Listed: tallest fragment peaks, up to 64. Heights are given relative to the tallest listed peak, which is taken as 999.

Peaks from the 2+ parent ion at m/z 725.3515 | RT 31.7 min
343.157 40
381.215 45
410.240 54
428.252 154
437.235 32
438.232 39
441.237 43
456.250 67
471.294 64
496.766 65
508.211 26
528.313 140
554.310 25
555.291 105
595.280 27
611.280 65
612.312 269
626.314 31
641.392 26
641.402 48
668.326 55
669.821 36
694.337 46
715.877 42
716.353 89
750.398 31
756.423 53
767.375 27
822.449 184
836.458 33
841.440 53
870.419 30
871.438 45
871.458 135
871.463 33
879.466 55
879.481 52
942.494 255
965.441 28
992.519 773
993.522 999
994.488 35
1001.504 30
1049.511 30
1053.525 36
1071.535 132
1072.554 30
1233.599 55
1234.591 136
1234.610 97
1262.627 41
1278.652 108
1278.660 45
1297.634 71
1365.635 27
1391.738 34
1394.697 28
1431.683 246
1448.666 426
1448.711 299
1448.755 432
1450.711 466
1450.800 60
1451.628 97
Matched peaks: 942.494 -> y9; 528.313 -> y5; 1234.591 -> y11; 871.458 -> y8; 1071.535 -> y10; 716.353 -> precursor-H2O++; 471.294 -> y4; 668.326 -> y12++; 756.423 -> y7; 641.402 -> y6; 1053.525 -> y10-H2O; 508.211 -> b4
ID: NTYEADDLGPNIK, probability 99%
PTMs: none | Explained intensity: 16% | Backbone bonds with an ion: 9 of 12 | Measured neutral mass: 1448.688 Da

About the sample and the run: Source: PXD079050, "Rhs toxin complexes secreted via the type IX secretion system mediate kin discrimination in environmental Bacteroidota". Organism: Chryseobacterium nematophagum. Proteolysis was carried out with trypsin. The experiment used timsTOF HT as its mass spectrometer.